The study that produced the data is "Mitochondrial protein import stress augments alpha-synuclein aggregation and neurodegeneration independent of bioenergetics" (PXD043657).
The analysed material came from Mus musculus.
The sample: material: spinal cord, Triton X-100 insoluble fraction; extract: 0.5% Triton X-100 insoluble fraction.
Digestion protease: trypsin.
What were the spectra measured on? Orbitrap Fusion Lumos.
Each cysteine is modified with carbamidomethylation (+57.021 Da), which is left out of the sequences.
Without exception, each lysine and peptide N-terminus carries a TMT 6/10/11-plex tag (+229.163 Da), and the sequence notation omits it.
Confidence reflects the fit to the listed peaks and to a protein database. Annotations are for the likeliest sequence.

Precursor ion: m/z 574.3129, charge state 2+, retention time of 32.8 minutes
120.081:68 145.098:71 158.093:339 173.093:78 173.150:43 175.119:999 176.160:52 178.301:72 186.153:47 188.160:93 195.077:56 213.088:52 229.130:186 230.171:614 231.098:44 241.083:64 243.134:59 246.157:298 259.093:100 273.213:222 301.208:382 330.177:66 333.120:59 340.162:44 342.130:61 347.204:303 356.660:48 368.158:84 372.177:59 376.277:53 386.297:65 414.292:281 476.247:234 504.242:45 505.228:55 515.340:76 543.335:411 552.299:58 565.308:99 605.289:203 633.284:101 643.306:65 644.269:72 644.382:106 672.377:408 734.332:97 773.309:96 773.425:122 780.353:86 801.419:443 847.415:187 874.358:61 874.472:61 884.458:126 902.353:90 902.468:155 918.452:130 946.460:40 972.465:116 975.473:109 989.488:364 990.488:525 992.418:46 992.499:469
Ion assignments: 175.119 y1 +R | 246.157 y2 +A | 347.204 y3 +T | 476.247 y4 +E | 605.289 y5 +E | 734.332 y6 +E | 847.415 y7 +L | 301.208 b1 +A | 414.292 b2 +L | 543.335 b3 +E | 672.377 b4 +E | 801.419 b5 +E | 902.468 b6 +T | 158.093 y1-NH3 | 229.130 y2-NH3 | 330.177 y3-NH3 | 884.458 b6-H2O | 273.213 a1 | 386.297 a2 | 515.340 a3 | 644.382 a4 | 773.425 a5 | 874.472 a6 | 565.308 p-H2O++ | 145.098 internal TA-CO | 173.093 internal TA | 213.088 internal ET-H2O | 231.098 internal ET | 241.083 internal EE-H2O | 243.134 internal LE | 259.093 internal EE | 372.177 internal LEE | 230.171 cleaved tag
Peptide call: ALEEETAR, probability 99%
Modifications: only the fixed ones | Formula: C45[13C]4H83N12[15N]O18 | Precursor error: +2.5 ppm | Protein: Membrane-associated phosphatidylinositol transfer protein 1 (Pitpnm1, O35954) | Location: 243-250 | Protein's organism: Mus musculus | Neutral mass: 1146.611 Da | Order not shown by the fragments: none